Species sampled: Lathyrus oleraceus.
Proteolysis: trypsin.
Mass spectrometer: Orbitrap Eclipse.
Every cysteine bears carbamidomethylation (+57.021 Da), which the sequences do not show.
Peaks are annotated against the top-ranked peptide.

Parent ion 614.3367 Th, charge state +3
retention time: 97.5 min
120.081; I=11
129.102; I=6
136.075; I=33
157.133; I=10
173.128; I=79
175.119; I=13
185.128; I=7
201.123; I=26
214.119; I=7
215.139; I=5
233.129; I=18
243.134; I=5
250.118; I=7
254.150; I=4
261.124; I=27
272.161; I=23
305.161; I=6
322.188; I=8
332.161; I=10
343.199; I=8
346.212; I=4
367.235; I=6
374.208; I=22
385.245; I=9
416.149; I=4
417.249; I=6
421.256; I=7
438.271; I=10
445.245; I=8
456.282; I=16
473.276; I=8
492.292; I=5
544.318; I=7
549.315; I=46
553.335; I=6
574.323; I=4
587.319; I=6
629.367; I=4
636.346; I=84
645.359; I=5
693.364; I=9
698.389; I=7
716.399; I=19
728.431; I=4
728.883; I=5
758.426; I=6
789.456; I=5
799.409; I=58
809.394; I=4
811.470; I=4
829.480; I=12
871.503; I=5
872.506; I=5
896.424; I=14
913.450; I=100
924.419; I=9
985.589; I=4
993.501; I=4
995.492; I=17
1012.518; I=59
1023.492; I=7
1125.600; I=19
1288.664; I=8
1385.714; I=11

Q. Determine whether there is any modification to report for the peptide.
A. No modification to report.

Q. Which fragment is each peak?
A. imm. F at 120.081 | imm. Y at 136.075 | int(AI-CO) at 157.133 | a2 at 173.128 | y1 at 175.119 | int(AI) at 185.128 | b2 at 201.123 | int(VN) at 214.119 | int(PY-CO) at 233.129 | b3-H2O at 254.150 | int(PY) at 261.124 | b3 at 272.161 | y2-NH3 at 305.161 | y2 at 322.188 | int(APY) at 332.161 | b4-H2O at 367.235 | int(PYI) at 374.208 | b4 at 385.245 | y3 at 421.256 | b5-H2O at 438.271 | int(IAPY) at 445.245 | b5 at 456.282 | int(PYIV) at 473.276 | y4 at 492.292 | y5 at 549.315 | b6 at 553.335 | int(PYIVN) at 587.319 | y6 at 636.346 | y12(2+) at 693.364 | b7-H2O at 698.389 | b7 at 716.399 | y13(2+) at 728.883 | y7 at 799.409 | b8-H2O at 811.470 | b8 at 829.480 | y8-NH3 at 896.424 | y8 at 913.450 | y9-NH3 at 995.492 | y9 at 1012.518 | y10 at 1125.600 | y11 at 1288.664 | y12 at 1385.714

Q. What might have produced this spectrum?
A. TVAIAPYIVNYSGAVFR
Est. probability: 99%

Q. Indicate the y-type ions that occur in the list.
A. y1, y2, y3, y4, y5, y6, y7, y8, y9, y10, y11, y12 and y13.

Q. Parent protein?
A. Protein LOW PSII ACCUMULATION 3 (KIW84_076939, A0A9D4W0I5, Pisum sativum), residues 284 to 300.